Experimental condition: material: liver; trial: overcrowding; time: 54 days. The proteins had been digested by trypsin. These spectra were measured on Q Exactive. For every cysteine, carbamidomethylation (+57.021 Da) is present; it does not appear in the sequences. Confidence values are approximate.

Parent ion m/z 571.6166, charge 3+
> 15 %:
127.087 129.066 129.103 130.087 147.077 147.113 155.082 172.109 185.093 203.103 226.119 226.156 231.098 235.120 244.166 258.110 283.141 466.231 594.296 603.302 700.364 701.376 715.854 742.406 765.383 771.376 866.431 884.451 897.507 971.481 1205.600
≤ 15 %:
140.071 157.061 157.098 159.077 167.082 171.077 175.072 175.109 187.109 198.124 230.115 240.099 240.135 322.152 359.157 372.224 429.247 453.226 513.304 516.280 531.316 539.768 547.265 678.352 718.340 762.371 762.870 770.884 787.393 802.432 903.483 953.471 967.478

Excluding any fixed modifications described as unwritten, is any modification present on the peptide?
No reportable modification.

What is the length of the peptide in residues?
Number of residues: 17.

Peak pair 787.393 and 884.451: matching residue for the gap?
With a residue mass of 97.053, proline (P) matches the gap of 97.058.

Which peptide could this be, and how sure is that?
GPQPQPHSPSPSSGPQK 95%

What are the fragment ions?
127.087: a2
129.103: y1-18
130.087: y1-17
147.113: y1
155.082: b2
283.141: b3
322.152: PHS internal
359.157: SPSS internal
372.224: y3
429.247: y4
516.280: y5
547.265: PQPHS internal
594.296: y12-18^2+
700.364: y7
715.854: y14^2+
770.884: y15-18^2+
771.376: y15-17^2+
787.393: y8
866.431: y9-18
884.451: y9
953.471: y10-18
971.481: y10
1205.600: y12

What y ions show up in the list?
y1, y3, y4, y5, y7, y8, y9, y10, y12 and y14.

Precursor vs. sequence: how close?
Calculated m/z: 571.6165; error: +0.1 ppm.